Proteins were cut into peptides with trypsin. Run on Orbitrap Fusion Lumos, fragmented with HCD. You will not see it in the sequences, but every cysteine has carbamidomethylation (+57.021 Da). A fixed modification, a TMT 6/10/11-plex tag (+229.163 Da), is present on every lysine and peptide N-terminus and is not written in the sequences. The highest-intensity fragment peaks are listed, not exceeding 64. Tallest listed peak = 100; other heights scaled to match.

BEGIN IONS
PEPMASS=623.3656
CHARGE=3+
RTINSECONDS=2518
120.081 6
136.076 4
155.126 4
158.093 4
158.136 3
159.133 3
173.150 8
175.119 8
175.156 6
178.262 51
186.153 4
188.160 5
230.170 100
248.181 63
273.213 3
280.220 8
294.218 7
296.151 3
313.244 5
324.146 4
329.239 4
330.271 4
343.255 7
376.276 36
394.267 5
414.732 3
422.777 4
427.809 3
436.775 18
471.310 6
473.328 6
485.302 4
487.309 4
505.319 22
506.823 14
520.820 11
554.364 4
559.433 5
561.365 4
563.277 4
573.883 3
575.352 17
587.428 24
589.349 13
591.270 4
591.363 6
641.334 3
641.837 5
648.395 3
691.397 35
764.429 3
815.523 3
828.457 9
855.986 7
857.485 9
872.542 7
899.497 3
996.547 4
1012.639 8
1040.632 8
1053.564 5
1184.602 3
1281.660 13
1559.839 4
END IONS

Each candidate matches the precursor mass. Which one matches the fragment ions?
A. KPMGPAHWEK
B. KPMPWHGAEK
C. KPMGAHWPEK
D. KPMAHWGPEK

Answer A: KPMGPAHWEK.

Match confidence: very high, 99%
Interpreted peaks: y1+ 376.276; y2+ 505.319; y3+ 691.397; y4+ 828.457; y4++ 414.732; y5+ 899.497; y6+ 996.547; y7+ 1053.564; y8+ 1184.602; y9+ 1281.660; y9++ 641.334; b1+ 587.428; b1++ 294.218; b3+ 815.523; b4+ 872.542; b4++ 436.775; b5++ 485.302; b6+ 1040.632; b6++ 520.820; b7++ 589.349; y2-H2O+ 487.309; a1+ 559.433; a6+ 1012.639; internal-PMGPAH 591.270; cleaved tag 230.170; y9++ 13C 641.837